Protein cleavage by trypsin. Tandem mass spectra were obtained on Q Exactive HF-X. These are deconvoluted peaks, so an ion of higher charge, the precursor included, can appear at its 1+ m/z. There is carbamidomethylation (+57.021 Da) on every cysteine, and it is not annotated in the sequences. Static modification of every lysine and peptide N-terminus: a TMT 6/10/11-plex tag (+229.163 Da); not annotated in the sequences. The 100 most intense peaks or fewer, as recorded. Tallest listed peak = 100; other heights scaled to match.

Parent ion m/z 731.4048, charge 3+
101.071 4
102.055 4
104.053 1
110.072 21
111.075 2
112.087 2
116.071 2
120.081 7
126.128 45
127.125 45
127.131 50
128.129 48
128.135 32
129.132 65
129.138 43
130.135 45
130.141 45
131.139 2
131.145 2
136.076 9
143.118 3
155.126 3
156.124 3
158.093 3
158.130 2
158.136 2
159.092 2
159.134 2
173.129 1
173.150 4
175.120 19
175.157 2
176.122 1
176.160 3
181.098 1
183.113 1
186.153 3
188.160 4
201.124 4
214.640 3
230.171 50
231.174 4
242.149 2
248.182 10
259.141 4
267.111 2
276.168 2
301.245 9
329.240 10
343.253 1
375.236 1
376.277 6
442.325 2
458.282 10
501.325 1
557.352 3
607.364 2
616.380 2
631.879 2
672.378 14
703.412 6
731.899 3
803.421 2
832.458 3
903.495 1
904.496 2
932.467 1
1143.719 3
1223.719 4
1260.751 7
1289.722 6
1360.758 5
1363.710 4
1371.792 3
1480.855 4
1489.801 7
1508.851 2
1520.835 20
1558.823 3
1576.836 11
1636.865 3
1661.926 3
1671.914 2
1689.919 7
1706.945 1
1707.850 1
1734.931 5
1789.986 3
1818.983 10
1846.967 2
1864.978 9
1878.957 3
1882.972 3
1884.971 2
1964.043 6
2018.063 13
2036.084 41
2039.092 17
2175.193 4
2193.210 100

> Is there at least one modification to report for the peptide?
No reportable modification.

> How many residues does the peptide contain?
Its length is 15 residues.

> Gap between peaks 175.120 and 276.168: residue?
The gap amounts to 101.048; the matching residue is threonine (T) at residue mass 101.048.

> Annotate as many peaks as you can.
y1 +R: 175.120
y2 +T: 276.168
y3 +V: 375.236
y5 +LQ: 616.380
y6 +S: 703.412
y7 +E: 832.458
y8 +A: 903.495
y9 +K: 1260.751
y11 +ME: 1520.835
y13 +VD: 1734.931
b1 +V: 329.240
b2 +E: 458.282
b3 +V: 557.352
b4 +D: 672.378
b5 +M: 803.421
b6 +E: 932.467
b7 +K: 1289.722
b8 +A: 1360.758
b9 +E: 1489.801
b10 +S: 1576.836
b11 +L: 1689.919
y1-NH3: 158.093
y2-NH3: 259.141
y10-H2O: 1371.792
b10-H2O: 1558.823
b11-H2O: 1671.914
a1: 301.245
a11: 1661.926
Q immonium: 101.071
E immonium: 102.055
M immonium: 104.053
R-NH3 immonium: 112.087
cleaved tag: 230.171
reporter ion: 126.128
reporter ion: 127.125
reporter ion: 127.131
reporter ion: 128.129
reporter ion: 128.135
reporter ion: 129.132
reporter ion: 129.138
reporter ion: 130.135
reporter ion: 130.141
reporter ion: 131.139
reporter ion: 131.145
y1 iso1: 176.122
cleaved tag iso1: 231.174
y8 iso1: 904.496

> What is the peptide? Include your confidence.
VEVDMEKAESLQVTR
Chance of being right: 0.99
Next best: none